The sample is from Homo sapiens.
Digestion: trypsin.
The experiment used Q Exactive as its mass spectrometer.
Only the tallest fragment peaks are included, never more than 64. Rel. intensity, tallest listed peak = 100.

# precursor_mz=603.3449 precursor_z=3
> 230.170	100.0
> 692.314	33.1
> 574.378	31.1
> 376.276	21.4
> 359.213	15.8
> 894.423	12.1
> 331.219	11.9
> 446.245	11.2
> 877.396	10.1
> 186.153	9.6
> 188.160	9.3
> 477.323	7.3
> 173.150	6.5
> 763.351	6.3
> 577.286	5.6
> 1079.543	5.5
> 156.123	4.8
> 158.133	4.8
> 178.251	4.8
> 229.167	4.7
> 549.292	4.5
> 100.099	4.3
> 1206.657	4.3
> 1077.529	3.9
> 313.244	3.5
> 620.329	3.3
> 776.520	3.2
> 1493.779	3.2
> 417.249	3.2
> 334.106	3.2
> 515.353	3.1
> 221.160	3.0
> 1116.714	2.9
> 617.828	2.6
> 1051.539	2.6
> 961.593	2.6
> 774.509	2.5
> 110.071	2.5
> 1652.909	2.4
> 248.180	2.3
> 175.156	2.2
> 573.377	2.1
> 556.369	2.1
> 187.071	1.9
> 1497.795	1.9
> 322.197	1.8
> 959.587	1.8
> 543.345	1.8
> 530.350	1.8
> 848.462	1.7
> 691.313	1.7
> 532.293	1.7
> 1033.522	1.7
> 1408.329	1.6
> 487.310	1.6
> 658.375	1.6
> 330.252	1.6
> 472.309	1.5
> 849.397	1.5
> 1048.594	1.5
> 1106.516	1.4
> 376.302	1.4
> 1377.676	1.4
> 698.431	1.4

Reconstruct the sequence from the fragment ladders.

Neutral precursor mass: 1807.013 Da, from m/z 603.3449 at charge 3+.

y ions: C-terminus first, starting mass water plus a proton (19.018):
y1 376.276: +357.258 = K(+229.16)
y2 477.323: +101.047 = T
y3 574.378: +97.055 = P
y 1116.714: +542.336 = a gap, left open
The whole peptide (MH+) lies 691.31 above the last y ion, matching a gap, left open

Reading the b ions from the N-terminus, with a proton (1.007) as the start:
b1 359.213: +358.206 = E with the terminal +229.16
b2 446.245: +87.032 = S
b3 577.286: +131.041 = M
b4 692.314: +115.028 = D
b5 763.351: +71.037 = A
b6 877.396: +114.045 = N

Between the cleavages of b 877.396 and y 574.378, by the precursor mass: 357.25 = K(+229.16)

The matching peptide is [TMT6plex]-ESMDANK[TMT6plex]PTK[TMT6plex]; 1807.012 Da is its calculated mass.

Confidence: secure
Assignments: 230.170 whole tag | 331.219 a1 | 334.106 SMD internal | 359.213 b1 | 376.276 y1 | 446.245 b2 | 477.323 y2 | 543.345 ANK[TMT6plex] internal | 549.292 a3 | 556.369 y3-H2O | 574.378 y3 | 577.286 b3 | 617.828 b7^2 | 658.375 DANK[TMT6plex] internal | 692.314 b4 | 763.351 b5 | 849.397 a6 | 877.396 b6 | 1116.714 y6